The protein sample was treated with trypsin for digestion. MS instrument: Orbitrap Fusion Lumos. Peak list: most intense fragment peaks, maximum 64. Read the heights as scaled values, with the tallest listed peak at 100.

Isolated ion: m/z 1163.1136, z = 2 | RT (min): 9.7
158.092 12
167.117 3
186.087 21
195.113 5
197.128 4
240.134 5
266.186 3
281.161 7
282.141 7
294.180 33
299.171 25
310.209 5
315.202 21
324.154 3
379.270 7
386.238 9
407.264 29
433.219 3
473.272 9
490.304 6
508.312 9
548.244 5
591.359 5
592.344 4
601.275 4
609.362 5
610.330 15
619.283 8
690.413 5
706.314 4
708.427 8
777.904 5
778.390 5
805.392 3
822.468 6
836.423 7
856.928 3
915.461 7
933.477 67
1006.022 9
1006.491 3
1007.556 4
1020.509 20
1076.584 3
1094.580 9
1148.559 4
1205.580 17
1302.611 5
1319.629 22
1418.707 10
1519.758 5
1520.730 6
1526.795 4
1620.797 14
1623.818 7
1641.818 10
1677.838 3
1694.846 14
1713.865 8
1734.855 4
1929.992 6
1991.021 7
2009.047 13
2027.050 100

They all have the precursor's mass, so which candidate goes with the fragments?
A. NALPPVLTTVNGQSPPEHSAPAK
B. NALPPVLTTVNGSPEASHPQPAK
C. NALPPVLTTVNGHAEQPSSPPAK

Pick A, NALPPVLTTVNGQSPPEHSAPAK.

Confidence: very high
Assigned peaks:
- 158.092: a(2)
- 167.117: internal PP-28
- 186.087: b(2)
- 195.113: internal PP
- 197.128: internal PV
- 240.134: internal APA
- 281.161: b(3)-18
- 282.141: b(3)-17
- 294.180: internal PPV
- 299.171: b(3)
- 310.209: internal PVL
- 315.202: y(3)
- 324.154: internal PPE
- 386.238: y(4)
- 407.264: internal LPPV
- 473.272: y(5)
- 508.312: internal PPVLT
- 548.244: internal PPEHS
- 592.344: b(6)
- 609.362: internal PPVLTT
- 610.330: y(6)
- 619.283: internal PPEHSA
- 836.423: y(8)
- 915.461: y(9)-18
- 933.477: y(9)
- 1006.022: b(20)^2+
- 1020.509: y(10)
- 1148.559: y(11)
- 1205.580: y(12)
- 1302.611: y(13)-17
- 1319.629: y(13)
- 1418.707: y(14)
- 1519.758: y(15)
- 1620.797: y(16)
- 1929.992: y(19)
- 2009.047: y(20)-18
- 2027.050: y(20)